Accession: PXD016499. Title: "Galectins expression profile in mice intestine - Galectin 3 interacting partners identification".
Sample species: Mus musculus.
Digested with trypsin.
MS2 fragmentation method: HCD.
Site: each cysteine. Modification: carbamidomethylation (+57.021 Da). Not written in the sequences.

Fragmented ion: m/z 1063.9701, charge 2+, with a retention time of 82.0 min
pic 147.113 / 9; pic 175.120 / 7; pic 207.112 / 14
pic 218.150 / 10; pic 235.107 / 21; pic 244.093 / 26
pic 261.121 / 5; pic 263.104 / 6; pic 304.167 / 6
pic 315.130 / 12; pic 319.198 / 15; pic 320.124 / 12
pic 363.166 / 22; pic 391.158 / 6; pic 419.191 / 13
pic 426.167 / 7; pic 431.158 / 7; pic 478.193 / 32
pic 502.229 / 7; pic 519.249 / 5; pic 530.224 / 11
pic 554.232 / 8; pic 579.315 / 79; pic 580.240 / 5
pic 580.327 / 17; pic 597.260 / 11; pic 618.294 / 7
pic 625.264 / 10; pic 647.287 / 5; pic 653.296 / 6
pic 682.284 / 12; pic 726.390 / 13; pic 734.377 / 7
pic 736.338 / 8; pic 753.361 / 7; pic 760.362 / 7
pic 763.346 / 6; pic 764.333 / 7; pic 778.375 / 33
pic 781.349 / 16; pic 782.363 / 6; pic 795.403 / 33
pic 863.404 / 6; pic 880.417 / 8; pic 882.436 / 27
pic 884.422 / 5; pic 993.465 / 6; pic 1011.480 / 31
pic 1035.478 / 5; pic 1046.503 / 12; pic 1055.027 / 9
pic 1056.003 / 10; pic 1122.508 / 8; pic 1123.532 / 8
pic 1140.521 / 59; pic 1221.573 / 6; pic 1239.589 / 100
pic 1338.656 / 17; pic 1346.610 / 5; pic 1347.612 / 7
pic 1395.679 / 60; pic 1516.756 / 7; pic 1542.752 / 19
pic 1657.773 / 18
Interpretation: no confident match
Neutral mass: 2125.926 Da